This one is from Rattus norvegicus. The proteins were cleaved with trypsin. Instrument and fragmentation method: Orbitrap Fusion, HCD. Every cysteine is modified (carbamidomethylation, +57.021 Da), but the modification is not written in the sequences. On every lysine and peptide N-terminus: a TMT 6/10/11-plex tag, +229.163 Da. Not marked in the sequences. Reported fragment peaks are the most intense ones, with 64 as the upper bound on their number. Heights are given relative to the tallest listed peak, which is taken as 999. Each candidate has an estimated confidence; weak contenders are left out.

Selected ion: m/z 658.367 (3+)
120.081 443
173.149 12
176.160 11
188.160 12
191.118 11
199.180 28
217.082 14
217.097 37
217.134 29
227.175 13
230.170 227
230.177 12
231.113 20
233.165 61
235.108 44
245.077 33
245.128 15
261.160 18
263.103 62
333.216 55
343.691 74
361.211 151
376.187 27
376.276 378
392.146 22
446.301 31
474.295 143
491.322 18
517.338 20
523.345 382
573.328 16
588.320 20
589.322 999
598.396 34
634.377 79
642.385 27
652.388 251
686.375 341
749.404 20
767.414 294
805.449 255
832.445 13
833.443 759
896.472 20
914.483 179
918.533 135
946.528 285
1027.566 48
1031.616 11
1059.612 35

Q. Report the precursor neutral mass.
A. The calculation (m/z − 1.00728) × 3 returns 1972.079 Da.

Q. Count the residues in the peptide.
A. 12 residues long.

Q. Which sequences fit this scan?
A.
1. MLDPFLLFDEFK - almost certain, 99%

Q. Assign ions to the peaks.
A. 589.322 b3, 833.443 b5, 120.081 Imm-F, 523.345 y2, 376.276 y1, 686.375 b4, 767.414 y4, 946.528 b6, 805.449 a5, 652.388 y3, 230.170 intact tag, 914.483 y5, 361.211 b1, 474.295 b2, 918.533 a6, 634.377 y3-H2O, 263.103 internal FD, 233.165 internal FL-CO, 333.216 a1, 1027.566 y6, 235.108 internal FD-CO, 1059.612 b7, 245.077 internal DE, 446.301 a2, 217.134 internal PF-CO, 199.180 internal LL-CO, 376.187 internal LFD, 392.146 internal FDE, 749.404 y4-H2O, 896.472 y5-H2O, 261.160 internal FL, 245.128 internal PF, 217.082 internal DE-CO, 227.175 internal LL, 1031.616 a7

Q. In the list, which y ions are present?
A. y1, y2, y3, y4, y5 and y6.

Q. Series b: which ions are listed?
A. b1, b2, b3, b4, b5, b6 and b7.

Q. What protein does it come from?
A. Pirin (Pir, Q5M827), residues 35 to 46; the same sequence is also encoded elsewhere (other genes: 1).